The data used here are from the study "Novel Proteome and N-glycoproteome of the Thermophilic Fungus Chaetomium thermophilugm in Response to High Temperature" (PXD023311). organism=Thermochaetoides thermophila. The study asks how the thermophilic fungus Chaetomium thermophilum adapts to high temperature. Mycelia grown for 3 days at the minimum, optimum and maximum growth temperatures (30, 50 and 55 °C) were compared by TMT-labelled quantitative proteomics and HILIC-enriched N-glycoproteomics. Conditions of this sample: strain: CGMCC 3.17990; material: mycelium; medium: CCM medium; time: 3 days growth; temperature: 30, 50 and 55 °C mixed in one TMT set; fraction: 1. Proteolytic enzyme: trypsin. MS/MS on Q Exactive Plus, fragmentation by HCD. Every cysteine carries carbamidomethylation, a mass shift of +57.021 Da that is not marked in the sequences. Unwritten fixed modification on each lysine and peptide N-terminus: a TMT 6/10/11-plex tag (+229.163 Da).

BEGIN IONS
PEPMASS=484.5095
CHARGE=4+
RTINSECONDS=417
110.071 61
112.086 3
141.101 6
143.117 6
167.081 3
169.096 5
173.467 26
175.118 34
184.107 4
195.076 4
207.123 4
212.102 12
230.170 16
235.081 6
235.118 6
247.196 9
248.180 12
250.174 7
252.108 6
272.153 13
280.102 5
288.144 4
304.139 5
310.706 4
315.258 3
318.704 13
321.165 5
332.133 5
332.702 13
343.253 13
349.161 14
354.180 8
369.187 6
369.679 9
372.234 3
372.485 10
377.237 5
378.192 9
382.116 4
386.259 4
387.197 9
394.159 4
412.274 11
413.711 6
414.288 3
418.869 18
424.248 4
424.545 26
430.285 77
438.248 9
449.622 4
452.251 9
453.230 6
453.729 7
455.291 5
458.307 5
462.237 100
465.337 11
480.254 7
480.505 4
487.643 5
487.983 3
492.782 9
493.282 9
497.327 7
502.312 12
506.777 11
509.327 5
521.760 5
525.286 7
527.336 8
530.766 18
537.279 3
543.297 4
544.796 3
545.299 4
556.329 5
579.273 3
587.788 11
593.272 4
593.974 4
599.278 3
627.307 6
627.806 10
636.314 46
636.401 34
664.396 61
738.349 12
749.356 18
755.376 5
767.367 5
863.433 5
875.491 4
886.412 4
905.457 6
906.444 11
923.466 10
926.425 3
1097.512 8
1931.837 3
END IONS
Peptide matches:
#1 LSPHPNHPAPDRPDR 99%
Calculated monoisotopic mass: 1934.0074 Da; Precursor mass error: +0.8 ppm; Share of listed intensity explained: 71%; Cleavages seen: 12 of 14; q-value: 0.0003; Protein match: Kynurenine formamidase (CTHT_0015770, G0S228); Organism: Chaetomium thermophilum; Residues whose order the peaks leave open: P10-D11, P13-D14
Assignments: 110.071 imm(H); 112.086 imm(R-NH3); 141.101 int PA-CO; 169.096 int PA; 175.118 y1+; 184.107 int PN-CO; 207.123 int PH-CO; 212.102 int PN; 230.170 whole tag; 235.118 int PH; 252.108 int NH; 272.153 y4++; 315.258 a1+; 332.702 b4++; 343.253 b1+; 349.161 int HPN; 354.180 y9+++; 369.187 y3-H2O+; 369.679 y6-NH3++; 378.192 y6++; 387.197 y3+; 412.274 b2-H2O+; 413.711 y7++; 424.545 y11+++; 430.285 b2+; 438.248 b6++; 453.230 y8-H2O++; 453.729 y8-H2O++ 13C; 462.237 y8++; 480.254 prec-NH3++++; 480.505 prec-NH3++++ 13C; 506.777 b7++; 509.327 b3-H2O+; 521.760 y9-H2O++; 525.286 y4-H2O+; 527.336 b3+; 530.766 y9++; 537.279 int PAPDR; 543.297 y4+; 579.273 y10-NH3++; 587.788 y10++; 627.307 y11-H2O++; 627.806 y11-NH3++; 636.314 y11++; 636.401 a4+; 664.396 b4+; 738.349 y6-NH3+; 755.376 y6+; 875.491 b6+; 905.457 y8-H2O+; 906.444 y8-NH3+; 923.466 y8+